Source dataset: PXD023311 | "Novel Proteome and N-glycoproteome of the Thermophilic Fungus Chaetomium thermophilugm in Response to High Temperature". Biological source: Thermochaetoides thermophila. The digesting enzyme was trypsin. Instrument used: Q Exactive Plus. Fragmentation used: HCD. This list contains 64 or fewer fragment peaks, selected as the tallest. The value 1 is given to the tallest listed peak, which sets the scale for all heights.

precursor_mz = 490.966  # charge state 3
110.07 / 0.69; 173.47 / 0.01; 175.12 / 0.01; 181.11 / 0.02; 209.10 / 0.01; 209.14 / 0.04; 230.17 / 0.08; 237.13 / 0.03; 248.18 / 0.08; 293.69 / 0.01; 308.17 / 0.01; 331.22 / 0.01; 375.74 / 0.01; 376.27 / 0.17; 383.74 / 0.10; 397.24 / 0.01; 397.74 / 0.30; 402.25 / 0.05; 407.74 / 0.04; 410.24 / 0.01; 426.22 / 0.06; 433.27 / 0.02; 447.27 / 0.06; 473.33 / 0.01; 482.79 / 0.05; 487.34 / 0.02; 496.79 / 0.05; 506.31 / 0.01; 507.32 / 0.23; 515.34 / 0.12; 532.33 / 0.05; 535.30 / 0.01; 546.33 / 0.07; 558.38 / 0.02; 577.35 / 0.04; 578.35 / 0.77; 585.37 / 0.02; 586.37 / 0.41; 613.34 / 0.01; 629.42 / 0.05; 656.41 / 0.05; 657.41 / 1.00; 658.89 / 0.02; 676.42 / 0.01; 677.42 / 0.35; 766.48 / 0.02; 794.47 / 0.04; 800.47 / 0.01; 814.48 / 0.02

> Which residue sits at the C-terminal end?
Lysine, i.e. K.

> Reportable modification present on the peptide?
Yes, modified as follows: a TMT 6/10/11-plex tag on the N-terminus and a TMT 6/10/11-plex tag on K10.

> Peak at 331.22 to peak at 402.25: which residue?
That is a gap of 71.03, so it matches alanine (A) (residue mass 71.04).

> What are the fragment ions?
y1 at 376.27 | y2 at 507.32 | y3 at 578.35 | y4 at 677.42 | y5 at 814.48 | y5++ at 407.74 | b1 at 331.22 | b2 at 402.25 | b3 at 515.34 | b4 at 586.37 | b5 at 657.41 | b6 at 794.47 | b6++ at 397.74 | b7++ at 447.27 | b8++ at 482.79 | a3 at 487.34 | a4 at 558.38 | a5 at 629.42 | a6 at 766.48 | int. AH-CO at 181.11 | int. AH at 209.10 | int. HV-CO at 209.14 | int. HV at 237.13 | int. AHV at 308.17 | immonium H at 110.07 | tag ion at 230.17

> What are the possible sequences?
[TMT6plex]-TALAAHVAMK[TMT6plex], probability 99%

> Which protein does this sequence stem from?
Vesicular-fusion protein SEC18 (CTHT_0006660, G0RYH0, Chaetomium thermophilum), residues 675 to 684.

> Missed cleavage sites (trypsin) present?
Zero.

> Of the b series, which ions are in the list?
b1, b2, b3, b4, b5, b6, b7 and b8.